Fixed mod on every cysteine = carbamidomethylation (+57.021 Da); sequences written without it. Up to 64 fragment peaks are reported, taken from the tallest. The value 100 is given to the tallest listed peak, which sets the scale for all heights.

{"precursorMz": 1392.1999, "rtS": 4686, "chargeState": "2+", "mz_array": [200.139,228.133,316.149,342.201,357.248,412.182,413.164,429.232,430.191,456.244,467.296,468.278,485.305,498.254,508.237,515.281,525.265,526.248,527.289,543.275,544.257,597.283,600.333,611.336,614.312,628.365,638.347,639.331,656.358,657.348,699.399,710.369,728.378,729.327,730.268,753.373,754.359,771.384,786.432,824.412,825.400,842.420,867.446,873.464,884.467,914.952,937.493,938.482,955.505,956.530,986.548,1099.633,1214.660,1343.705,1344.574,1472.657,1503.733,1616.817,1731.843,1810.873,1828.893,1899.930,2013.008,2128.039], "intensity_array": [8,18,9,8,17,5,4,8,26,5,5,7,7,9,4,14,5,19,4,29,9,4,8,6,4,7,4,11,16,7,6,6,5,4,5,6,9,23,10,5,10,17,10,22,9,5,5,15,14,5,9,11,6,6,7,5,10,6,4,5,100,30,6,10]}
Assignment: NLSDLIDLAPDLCEDLLSSVDQPLK (confidence 0.99)
Modified residues: only the fixed ones
Calculated mass: 2782.3946 Da
Mass error: -3.4 ppm
Bond coverage: 20 of 24
Protein match: F-actin-capping protein subunit beta (LOC116303685, A0A6P8IPY4)
Location: 36-60
Explained peaks: 1828.893 is y16, 1899.930 is y17, 543.275 is b5, 430.191 is b4, 771.384 is b7, 873.464 is y8, 526.248 is b5-NH3, 228.133 is b2, 357.248 is y3, 656.358 is b6, 938.482 is b9-NH3, 955.505 is b9, 515.281 is a5, 1099.633 is y10, 639.331 is b6-NH3, 2128.039 is y19, 867.446 is b8-NH3, 786.432 is y7, 1503.733 is y13, 884.467 is b8, 754.359 is b7-NH3, 316.149 is internal LSD, 986.548 is y9, 200.139 is a2, 429.232 is internal LSDL, 600.333 is y5, 342.201 is internal DLI, 485.305 is y4, 468.278 is y4-NH3, 628.365 is a6, 1616.817 is y14, 753.373 is b7-H2O, 699.399 is y6, 1214.660 is y11, 2013.008 is y18, 1343.705 is y12, 937.493 is b9-H2O, 412.182 is b4-H2O, 730.268 is internal PDLCED, 467.296 is y4-H2O, 914.952 is y16^2, 525.265 is b5-H2O, 1810.873 is y16-H2O, 413.164 is b4-NH3, 1731.843 is y15, 638.347 is b6-H2O

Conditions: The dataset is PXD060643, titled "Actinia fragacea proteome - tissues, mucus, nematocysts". The analysed material came from Actinia fragacea. Sample details: material: nematocysts; extract: SDT buffer protein extract, trypsin digest. Proteins were subjected to digestion with trypsin. Which instrument? Q Exactive HF.